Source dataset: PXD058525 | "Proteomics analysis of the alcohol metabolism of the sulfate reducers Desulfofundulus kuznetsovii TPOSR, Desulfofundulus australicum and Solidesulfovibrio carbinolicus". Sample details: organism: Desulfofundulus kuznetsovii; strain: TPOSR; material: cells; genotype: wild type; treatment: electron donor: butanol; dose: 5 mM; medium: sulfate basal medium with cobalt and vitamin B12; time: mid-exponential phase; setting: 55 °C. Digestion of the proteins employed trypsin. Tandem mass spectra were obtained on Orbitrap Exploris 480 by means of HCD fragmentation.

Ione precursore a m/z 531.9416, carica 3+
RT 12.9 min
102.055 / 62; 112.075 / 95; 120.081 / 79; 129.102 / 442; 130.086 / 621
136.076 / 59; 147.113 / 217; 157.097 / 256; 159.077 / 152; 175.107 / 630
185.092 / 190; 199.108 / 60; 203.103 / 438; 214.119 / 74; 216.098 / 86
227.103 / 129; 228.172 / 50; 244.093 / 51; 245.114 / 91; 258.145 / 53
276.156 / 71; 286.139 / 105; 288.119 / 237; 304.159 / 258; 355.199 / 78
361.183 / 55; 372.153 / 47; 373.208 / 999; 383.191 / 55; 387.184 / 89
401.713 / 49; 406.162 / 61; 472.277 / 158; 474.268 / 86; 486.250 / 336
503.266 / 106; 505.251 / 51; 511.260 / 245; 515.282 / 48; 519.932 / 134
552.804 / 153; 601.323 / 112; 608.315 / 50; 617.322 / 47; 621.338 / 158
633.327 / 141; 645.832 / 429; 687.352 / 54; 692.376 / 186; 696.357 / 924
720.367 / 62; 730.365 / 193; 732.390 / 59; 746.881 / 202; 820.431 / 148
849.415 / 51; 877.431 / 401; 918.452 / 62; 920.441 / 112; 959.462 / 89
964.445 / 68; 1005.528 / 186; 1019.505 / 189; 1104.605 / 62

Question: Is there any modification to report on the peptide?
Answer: Modifications to report: none.

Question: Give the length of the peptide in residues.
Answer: The peptide is 14 residues long.

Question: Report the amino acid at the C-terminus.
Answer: Lysine (K).

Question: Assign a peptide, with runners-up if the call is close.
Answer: TTTGEVKFEEVPEK
Conf.: very high

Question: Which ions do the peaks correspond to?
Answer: {"102.055": "imm(E)", "120.081": "imm(F)", "129.102": "y1-H2O", "130.086": "y1-NH3", "147.113": "y1", "159.077": "int. TG", "175.107": "a2", "185.092": "b2-H2O", "199.108": "int. PE-CO", "203.103": "b2", "227.103": "int. PE", "228.172": "int. VK", "258.145": "y2-H2O", "276.156": "y2", "286.139": "b3-H2O", "288.119": "int. TGE", "355.199": "y3-H2O", "373.208": "y3", "406.162": "int. FEE", "472.277": "y4", "503.266": "y8^2", "552.804": "y9^2", "601.323": "y5", "608.315": "y10-H2O^2", "617.322": "y10^2", "645.832": "y11^2", "687.352": "y12-H2O^2", "696.357": "y12^2", "730.365": "y6", "746.881": "y13^2", "877.431": "y7", "1005.528": "y8", "1104.605": "y9"}

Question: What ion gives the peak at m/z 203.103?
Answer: The peak at m/z 203.103 comes from b2, that is, the first 2 residues (TT), charge 1+.

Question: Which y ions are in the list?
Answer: y1, y2, y3, y4, y5, y6, y7, y8, y9, y10, y11, y12 and y13.

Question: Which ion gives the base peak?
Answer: Ion: y3. m/z: 373.208. Corresponds to the last 3 residues (PEK), charge 1+.

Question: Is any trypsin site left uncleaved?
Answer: Missed cleavages: 1; C-terminal to K7.